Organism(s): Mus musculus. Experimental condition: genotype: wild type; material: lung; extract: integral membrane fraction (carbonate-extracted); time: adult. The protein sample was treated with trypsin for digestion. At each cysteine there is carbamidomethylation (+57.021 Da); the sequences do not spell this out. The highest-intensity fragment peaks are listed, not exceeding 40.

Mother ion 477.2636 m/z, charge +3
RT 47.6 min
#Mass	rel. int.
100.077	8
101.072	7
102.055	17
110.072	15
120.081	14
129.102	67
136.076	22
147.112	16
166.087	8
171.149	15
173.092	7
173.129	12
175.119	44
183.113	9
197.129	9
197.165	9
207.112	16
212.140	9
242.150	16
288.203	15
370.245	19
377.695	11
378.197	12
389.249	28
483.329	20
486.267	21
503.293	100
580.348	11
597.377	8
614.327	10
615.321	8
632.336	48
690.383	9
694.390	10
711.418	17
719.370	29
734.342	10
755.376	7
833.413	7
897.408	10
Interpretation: KIQINNSENTLR
Confidence: secure
Modifications: none; Chemical formula: C59H104N20O21; Monoisotopic mass: 1428.7685 Da; Error: +0.3 ppm; Matched intensity: 59%; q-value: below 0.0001
Annotated peaks: y1 175.119, y2 288.203, y3 389.249, y4 503.293, y5 632.336, y6 719.370, y7 833.413, b3 370.245, b4 483.329, b5 597.377, b6 711.418, y4-NH3 486.267, y5-H2O 614.327, b5-NH3 580.348, b6-NH3 694.390, int(IQ) 242.150, imm Q 101.072, imm E 102.055